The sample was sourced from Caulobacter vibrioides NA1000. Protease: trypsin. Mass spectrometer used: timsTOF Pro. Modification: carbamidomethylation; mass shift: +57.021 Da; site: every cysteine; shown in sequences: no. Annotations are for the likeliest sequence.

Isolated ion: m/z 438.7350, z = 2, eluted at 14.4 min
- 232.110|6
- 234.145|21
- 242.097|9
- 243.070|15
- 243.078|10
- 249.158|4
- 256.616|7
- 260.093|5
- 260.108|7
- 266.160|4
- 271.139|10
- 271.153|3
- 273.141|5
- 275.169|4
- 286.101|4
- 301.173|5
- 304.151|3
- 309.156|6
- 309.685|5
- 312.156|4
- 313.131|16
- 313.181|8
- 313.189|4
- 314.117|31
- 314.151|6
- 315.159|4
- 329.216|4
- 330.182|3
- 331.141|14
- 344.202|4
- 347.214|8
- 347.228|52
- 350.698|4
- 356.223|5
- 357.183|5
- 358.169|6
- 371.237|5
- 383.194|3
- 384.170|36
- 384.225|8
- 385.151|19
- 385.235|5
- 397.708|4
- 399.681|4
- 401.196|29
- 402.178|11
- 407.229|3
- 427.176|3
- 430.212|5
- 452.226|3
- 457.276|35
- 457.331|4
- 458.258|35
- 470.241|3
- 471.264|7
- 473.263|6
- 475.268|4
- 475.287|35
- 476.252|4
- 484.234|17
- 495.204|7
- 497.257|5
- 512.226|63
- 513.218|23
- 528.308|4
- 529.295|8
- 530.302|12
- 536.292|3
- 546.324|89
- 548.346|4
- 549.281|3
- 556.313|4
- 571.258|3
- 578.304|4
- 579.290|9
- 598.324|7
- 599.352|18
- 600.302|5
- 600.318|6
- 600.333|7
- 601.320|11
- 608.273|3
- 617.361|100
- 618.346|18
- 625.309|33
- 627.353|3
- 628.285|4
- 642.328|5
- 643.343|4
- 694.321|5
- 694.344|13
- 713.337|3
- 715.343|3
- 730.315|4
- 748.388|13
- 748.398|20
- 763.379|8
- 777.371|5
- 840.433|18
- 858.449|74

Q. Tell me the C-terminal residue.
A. Lysine, written K.

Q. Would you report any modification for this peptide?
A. None.

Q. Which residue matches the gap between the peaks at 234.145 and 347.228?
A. Gap of 113.083 observed, consistent with residue mass 113.084 for leucine or isoleucine (L/I).

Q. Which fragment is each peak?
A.
234.145	y2 +SK
347.228	y3 +L
475.287	y4 +Q
546.324	y5 +A
617.361	y6 +A
748.398	y7 +M
260.108	b2 +QM
331.141	b3 +A
402.178	b4 +A
329.216	y3-H2O
457.276	y4-H2O
458.258	y4-NH3
528.308	y5-H2O
529.295	y5-NH3
599.352	y6-H2O
600.333	y6-NH3
242.097	b2-H2O
243.078	b2-NH3
313.131	b3-H2O
314.117	b3-NH3
384.170	b4-H2O
385.151	b4-NH3
512.226	b5-H2O
625.309	b6-H2O
232.110	a2
271.139	internal-AAQ
313.189	internal-AQL
384.225	internal-AAQL

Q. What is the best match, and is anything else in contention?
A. QMAAQLSK (99%)

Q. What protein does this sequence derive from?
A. HTH tetR-type domain-containing protein (CCNA_00529, A0A0H3C4W5), residues 166 to 173.